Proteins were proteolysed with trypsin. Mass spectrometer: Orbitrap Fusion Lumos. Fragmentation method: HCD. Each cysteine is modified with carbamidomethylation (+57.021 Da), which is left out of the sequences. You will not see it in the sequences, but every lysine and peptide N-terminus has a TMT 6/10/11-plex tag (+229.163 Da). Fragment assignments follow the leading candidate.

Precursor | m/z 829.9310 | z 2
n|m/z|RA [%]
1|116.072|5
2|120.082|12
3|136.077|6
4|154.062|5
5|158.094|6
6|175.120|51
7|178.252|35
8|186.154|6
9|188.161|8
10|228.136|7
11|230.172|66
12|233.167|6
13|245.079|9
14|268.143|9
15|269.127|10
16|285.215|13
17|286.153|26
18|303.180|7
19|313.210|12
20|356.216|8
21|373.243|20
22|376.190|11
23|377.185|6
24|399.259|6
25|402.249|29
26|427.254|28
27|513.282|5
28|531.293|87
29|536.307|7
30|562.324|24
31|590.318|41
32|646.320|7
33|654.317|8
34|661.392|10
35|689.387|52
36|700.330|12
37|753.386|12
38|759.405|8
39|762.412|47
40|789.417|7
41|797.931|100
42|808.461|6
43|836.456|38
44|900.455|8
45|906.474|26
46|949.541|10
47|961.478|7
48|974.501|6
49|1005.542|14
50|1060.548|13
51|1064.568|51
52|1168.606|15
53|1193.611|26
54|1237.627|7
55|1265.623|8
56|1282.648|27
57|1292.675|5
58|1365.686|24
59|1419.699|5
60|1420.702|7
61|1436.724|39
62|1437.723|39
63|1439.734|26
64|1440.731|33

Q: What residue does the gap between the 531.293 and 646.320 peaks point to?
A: A difference of 115.027 is observed; it matches aspartate (D), residue mass 115.027.

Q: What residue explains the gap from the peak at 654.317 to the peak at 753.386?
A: It works out to 99.069, which fits valine (V) (residue mass 99.068).

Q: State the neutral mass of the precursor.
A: From (m/z − 1.00728) × 2 we get 1657.847 Da.

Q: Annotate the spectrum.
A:
175.120	y1
303.180	y2
402.249	y3
531.293	y4
646.320	y5
759.405	y6
906.474	y7
1005.542	y8
1168.606	y9
1282.648	y10
654.317	b3
753.386	b4
900.455	b5
158.094	y1-NH3
286.153	y2-NH3
513.282	y4-H2O
1265.623	y10-NH3
427.254	b2-CH4SO
590.318	b3-CH4SO
689.387	b4-CH4SO
836.456	b5-CH4SO
949.541	b6-CH4SO
1064.568	b7-CH4SO
1193.611	b8-CH4SO
1292.675	b9-CH4SO
797.931	parent-CH4SO²⁺
376.190	int. FLD
377.185	int. NYV
120.082	immonium F
136.077	immonium Y
230.172	cleaved tag

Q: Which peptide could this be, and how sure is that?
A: M[+15.9949]NYVFLDEVQR
Certainty: 99%
Lower-ranked matches: none close

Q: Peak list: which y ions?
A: y1, y2, y3, y4, y5, y6, y7, y8, y9 and y10.

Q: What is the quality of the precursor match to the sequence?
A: With a calculated m/z of 829.9241, the error comes to +8.3 ppm.

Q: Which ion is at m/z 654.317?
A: The peak at m/z 654.317 comes from b3, that is, the first 3 residues (MNY), charge 1+.